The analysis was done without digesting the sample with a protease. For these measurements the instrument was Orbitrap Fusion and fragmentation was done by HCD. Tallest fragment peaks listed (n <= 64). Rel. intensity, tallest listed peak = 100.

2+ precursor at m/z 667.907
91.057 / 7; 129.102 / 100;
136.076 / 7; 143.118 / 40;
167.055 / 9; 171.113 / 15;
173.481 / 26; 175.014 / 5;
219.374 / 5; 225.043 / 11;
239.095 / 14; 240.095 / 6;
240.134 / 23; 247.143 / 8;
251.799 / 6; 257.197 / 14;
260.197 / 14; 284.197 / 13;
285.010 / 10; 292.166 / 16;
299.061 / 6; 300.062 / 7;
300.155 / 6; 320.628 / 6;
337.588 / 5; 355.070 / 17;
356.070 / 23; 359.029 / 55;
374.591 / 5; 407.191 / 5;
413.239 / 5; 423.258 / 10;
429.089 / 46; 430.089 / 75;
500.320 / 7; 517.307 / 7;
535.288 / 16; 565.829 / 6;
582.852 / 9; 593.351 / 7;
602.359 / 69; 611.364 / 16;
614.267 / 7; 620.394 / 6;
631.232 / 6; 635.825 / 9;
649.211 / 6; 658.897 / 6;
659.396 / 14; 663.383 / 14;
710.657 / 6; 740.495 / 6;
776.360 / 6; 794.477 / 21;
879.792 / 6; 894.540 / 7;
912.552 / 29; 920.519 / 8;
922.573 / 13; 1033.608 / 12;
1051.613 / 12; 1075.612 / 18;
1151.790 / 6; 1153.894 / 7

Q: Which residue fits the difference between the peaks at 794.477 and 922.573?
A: A gap of 128.096 fits lysine (K), residue mass 128.095.

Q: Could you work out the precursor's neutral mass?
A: Taking the proton mass 1.00728 off the m/z and then multiplying by 2 gives 1333.799 Da.

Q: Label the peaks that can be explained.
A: 260.197: y2; 423.258: y3; 794.477: y6; 922.573: y7; 1051.613: y8; 582.852: y9²⁺; 171.113: b2; 284.197: b3; 413.239: b4; 912.552: b8; 1075.612: b9; 602.359: b10²⁺; 1033.608: y8-H2O; 517.307: y8-H2O²⁺; 894.540: b8-H2O; 593.351: b10-H2O²⁺; 143.118: a2; 658.897: p-H2O²⁺; 659.396: p-NH3²⁺; 407.191: internal-KDY; 500.320: internal-KKKD; 535.288: internal-KKDY; 136.076: immonium Y

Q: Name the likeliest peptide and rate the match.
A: GLLEKKKDYKL (prob. 0.99)

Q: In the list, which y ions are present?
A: y2, y3, y6, y7, y8 and y9.

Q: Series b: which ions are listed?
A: b2, b3, b4, b8, b9 and b10.

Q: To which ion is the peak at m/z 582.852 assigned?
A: m/z 582.852: y9²⁺, the last 9 residues (LEKKKDYKL), charge 2+.

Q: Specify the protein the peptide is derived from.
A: Probable U3 small nucleolar RNA-associated protein 11 (UTP11, Q9Y3A2), residues 29 to 39.